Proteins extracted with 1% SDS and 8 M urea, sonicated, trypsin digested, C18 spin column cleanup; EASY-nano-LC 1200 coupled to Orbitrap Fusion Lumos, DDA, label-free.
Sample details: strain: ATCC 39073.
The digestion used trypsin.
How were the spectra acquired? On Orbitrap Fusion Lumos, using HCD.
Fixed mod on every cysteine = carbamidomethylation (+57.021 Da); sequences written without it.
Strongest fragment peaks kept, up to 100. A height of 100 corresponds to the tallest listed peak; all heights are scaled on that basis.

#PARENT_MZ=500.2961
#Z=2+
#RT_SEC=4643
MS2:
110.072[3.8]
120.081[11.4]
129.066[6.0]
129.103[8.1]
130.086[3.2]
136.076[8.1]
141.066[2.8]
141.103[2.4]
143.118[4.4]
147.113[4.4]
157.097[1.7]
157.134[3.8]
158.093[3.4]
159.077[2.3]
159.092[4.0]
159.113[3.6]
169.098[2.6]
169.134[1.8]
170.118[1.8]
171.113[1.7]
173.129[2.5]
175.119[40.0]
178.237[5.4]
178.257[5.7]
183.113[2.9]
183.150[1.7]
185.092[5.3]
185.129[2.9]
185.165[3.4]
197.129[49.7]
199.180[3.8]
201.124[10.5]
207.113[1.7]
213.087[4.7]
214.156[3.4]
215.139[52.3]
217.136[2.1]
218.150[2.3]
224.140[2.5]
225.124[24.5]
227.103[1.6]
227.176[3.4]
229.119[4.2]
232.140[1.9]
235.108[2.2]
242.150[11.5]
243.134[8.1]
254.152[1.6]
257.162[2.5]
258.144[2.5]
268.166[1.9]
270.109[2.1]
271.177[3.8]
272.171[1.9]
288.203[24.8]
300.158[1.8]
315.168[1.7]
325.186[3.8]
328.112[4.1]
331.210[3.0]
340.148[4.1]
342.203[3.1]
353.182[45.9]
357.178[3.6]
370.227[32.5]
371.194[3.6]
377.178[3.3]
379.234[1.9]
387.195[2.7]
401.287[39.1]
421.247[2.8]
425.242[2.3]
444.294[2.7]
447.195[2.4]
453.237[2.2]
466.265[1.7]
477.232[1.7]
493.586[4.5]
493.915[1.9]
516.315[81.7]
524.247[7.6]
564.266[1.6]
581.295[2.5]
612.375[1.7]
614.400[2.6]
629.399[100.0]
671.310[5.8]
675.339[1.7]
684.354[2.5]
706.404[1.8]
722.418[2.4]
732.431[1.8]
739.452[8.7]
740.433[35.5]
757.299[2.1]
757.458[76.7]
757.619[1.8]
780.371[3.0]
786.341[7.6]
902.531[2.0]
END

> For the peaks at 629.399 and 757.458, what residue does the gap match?
The gap amounts to 128.059; the matching residue is glutamine (Q) at residue mass 128.059.

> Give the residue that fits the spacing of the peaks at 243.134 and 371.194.
It works out to 128.060, which fits glutamine (Q) (residue mass 128.059).

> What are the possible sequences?
ELQLDLLR
How sure: very strong

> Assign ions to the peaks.
158.093: y1-NH3 | 175.119: y1 | 199.180: int. LL-CO | 201.124: int. LD-CO | 214.156: int. LQ-CO | 215.139: a2 | 225.124: b2-H2O | 227.176: int. LL | 229.119: int. LD | 242.150: int. LQ | 243.134: b2 | 271.177: y2-NH3 | 288.203: y2 | 342.203: int. LDL | 353.182: b3-H2O | 357.178: int. QLD | 370.227: y6-H2O^2 | 371.194: b3 | 379.234: y6^2 | 401.287: y3 | 466.265: b4-H2O | 516.315: y4 | 581.295: b5-H2O | 612.375: y5-NH3 | 629.399: y5 | 739.452: y6-H2O | 740.433: y6-NH3 | 757.458: y6

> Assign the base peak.
The peak at m/z 629.399 belongs to y5, i.e. the last 5 residues (LDLLR), charge 1+.

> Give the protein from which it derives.
Chromosome segregation ATPases-like protein (Moth_0490, Q2RL69), residues 214 to 221; it is shared, with other genes numbering 3.